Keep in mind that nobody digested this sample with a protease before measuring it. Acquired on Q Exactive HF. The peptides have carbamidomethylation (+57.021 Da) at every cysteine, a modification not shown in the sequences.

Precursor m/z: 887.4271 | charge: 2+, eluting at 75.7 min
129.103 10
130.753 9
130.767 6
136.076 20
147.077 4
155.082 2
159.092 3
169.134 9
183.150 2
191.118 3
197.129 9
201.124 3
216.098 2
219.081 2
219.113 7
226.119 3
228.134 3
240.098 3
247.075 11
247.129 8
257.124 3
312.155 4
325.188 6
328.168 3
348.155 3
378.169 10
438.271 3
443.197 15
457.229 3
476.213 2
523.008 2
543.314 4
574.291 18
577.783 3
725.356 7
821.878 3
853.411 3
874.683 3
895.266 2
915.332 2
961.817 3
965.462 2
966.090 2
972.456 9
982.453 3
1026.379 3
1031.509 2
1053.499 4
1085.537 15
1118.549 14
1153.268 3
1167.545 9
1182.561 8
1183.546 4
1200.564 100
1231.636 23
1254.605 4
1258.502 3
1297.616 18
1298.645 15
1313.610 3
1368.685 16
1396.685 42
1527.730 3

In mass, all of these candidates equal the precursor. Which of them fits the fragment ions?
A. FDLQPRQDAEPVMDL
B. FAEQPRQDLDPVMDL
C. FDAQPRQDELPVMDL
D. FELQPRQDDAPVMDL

FAEQPRQDLDPVMDL (B).

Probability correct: 99%
Marked peaks: 1200.56 = b10 | 1396.69 = b12 | 1297.62 = b11 | 574.29 = y5 | 1368.69 = a12 | 1085.54 = b9 | 443.20 = DPVM internal | 1298.65 = y11 | 247.08 = MD internal | 378.17 = y3 | 972.46 = b8 | 197.13 = PV internal | 169.13 = PV-CO internal | 1182.56 = b10-H2O | 247.13 = y2 | 725.36 = PRQDLD internal | 219.11 = b2 | 1183.55 = b10-NH3 | 312.16 = DPV internal | 348.16 = b3 | 328.17 = PVM internal | 821.88 = b14^2 | 226.12 = QP internal | 191.12 = a2 | 1527.73 = b13 | 219.08 = MD-CO internal | 476.21 = b4